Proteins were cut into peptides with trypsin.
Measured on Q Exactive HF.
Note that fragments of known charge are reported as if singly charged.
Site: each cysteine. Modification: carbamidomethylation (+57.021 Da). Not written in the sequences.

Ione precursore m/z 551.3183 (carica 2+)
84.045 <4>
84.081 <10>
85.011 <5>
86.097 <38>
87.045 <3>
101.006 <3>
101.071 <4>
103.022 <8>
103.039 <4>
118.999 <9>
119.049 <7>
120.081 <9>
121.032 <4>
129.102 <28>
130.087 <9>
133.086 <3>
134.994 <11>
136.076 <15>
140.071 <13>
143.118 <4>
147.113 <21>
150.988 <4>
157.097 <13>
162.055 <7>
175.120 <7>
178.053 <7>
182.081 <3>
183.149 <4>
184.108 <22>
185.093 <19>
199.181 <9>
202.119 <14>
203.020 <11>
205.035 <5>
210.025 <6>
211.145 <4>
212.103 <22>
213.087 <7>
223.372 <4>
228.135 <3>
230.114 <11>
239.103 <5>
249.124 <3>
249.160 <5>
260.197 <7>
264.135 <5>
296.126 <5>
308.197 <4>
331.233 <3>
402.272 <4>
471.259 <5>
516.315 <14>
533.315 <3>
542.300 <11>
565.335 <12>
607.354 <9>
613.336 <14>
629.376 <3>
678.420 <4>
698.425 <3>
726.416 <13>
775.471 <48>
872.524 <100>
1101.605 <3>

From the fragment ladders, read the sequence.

The neutral mass calculated from the precursor m/z 551.3183 and charge 2+ is 1100.622 Da.

y ions: C-terminus first, starting mass water plus a proton (19.018):
y1 147.113: +128.095 = K
y2 260.197: +113.084 = L/I
y3 331.233: +71.036 = A
y4 402.272: +71.039 = A
y5 565.335: +163.063 = Y
y6 678.420: +113.085 = L/I
y7 775.471: +97.051 = P
y8 872.524: +97.053 = P
MH+ minus the last y ion: 229.11 = tentatively Q + T, order unknown

That gives (229.11 Da)PPLYAALK; these steps do not settle the rest. L = Leu or Ile.

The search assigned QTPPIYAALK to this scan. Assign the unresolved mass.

Gap 229.11 -> QT (229.106)
Calculated mass 1100.623 Da; observed 1100.622 Da.

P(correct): 0.99
Annotated peaks: {"y(1)": 147.113, "y(2)": 260.197, "y(3)": 331.233, "y(4)": 402.272, "y(5)": 565.335, "y(6)": 678.420, "y(7)": 775.471, "y(8)": 872.524, "b(2)": 230.114, "y(1)-H2O": 129.102, "y(1)-NH3": 130.087, "b(2)-H2O": 212.103, "b(2)-NH3": 213.087, "a(1)": 101.071, "a(2)": 202.119, "int PI-CO": 183.149, "int PI": 211.145, "int PPI": 308.197, "int PPIY": 471.259, "int PPIYA": 542.300, "int PPIYAA": 613.336, "Q-NH3 immonium": 84.045, "K-NH3 immonium": 84.081, "L/I immonium": 86.097, "Y immonium": 136.076}